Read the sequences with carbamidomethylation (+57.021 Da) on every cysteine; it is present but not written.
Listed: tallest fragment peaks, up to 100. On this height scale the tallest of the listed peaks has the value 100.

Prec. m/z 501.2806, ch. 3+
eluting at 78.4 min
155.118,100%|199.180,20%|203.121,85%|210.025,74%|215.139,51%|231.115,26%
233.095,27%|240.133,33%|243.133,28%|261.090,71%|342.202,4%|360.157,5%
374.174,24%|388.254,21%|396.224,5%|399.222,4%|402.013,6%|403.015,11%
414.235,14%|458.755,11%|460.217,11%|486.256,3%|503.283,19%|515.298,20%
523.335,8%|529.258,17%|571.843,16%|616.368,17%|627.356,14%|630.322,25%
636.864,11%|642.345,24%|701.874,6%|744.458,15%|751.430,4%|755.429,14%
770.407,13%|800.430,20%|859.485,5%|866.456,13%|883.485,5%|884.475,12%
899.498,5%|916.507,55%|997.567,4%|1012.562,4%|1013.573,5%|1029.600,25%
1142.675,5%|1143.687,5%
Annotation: y3 at 388.25 | y4 at 503.28 | y5 at 616.37 | y6 at 744.46 | y7 at 859.49 | y8 at 916.51 | y8^2+ at 458.76 | y9 at 1029.60 | y9^2+ at 515.30 | y10 at 1142.68 | y10^2+ at 571.84 | b2 at 231.12 | b3 at 360.16 | y4-17 at 486.26 | y9-17 at 1012.56 | y11-18^2+ at 627.36 | a2 at 203.12 | internal-IDL at 342.20 | internal-MEL at 374.17 | internal-LLGD at 399.22 | internal-LGDK at 414.24 | y9-17 iso1 at 1013.57 | y10 iso1 at 1143.69
Candidate: VMELLGDKIDLQK (prob. 0.99)
Error: -1.5 ppm; Explained intensity: 39%; Backbone bonds with an ion: 9 of 12; Source protein: Apolipoprotein M (LOC106571128, A0A1S3M8M8); Measured neutral mass: 1500.820 Da; Residues the ladder does not order: V1-M2, L11-K13

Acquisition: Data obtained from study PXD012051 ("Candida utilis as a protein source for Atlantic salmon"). Sample origin: Salmo salar. Conditions of this sample: material: blood plasma. Digestion protease: trypsin. Instrument: Q Exactive.